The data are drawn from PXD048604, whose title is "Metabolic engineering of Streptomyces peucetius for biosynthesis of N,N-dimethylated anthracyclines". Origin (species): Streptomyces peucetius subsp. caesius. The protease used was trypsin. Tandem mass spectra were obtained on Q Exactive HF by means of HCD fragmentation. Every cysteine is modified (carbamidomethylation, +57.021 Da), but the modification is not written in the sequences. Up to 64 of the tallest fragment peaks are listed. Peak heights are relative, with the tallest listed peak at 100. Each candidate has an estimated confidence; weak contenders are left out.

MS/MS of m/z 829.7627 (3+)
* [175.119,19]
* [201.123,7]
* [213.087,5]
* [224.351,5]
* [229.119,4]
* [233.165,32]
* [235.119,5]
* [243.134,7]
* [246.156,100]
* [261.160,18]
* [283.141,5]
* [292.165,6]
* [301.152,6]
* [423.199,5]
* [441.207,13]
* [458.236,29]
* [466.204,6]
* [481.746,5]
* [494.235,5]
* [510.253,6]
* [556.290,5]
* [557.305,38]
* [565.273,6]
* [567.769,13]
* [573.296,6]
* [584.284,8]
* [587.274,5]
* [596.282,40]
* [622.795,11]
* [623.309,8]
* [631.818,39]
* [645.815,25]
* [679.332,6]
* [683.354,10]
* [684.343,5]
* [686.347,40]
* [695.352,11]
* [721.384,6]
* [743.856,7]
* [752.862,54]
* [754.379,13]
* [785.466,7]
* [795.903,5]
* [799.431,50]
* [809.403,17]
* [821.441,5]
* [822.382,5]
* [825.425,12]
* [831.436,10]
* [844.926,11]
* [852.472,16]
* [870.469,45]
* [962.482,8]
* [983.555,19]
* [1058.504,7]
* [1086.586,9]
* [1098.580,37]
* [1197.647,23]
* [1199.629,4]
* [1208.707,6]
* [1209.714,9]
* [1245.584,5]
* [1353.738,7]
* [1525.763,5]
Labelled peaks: y1 +R at 175.119; y2 +A at 246.156; y4 +PD at 458.236; y5 +V at 557.305; y6 +E at 686.347; y7 +I at 799.431; y8 +A at 870.469; y9 +L at 983.555; y10 +D at 1098.580; y11 +V at 1197.647; y13 +GV at 1353.738; b2 +FL at 261.160; b5 +ADH at 584.284; b6 +V at 683.354; b8 +AA at 825.425; b9 +H at 962.482; b9(2+) at 481.746; b10(2+) +G at 510.253; b11(2+) +D at 567.769; b12(2+) +G at 596.282; b13(2+) +V at 645.815; b14(2+) +V at 695.352; b15(2+) +D at 752.862; b16(2+) +L at 809.403; b17(2+) +A at 844.926; y4-NH3 at 441.207; b12-H2O(2+) at 587.274; b15-H2O(2+) at 743.856; a2 at 233.165; a5 at 556.290; int. DL-CO at 201.123; int. PD at 213.087; int. DL at 229.119; int. IE at 243.134; int. ADHV at 423.199
Peptide call: FLADHVAAHGDGVVDLAIEVPDAR 99%
Modifications: none | Chemical formula: C110H171N31O35 | Calculated mass: 2486.2554 Da | Mass error: +4.4 ppm | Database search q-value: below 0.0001 | Taxon: Streptomyces peucetius | Measured neutral mass: 2486.266 Da | Order taken from the database: F1-L2, A3-H5, P21-D22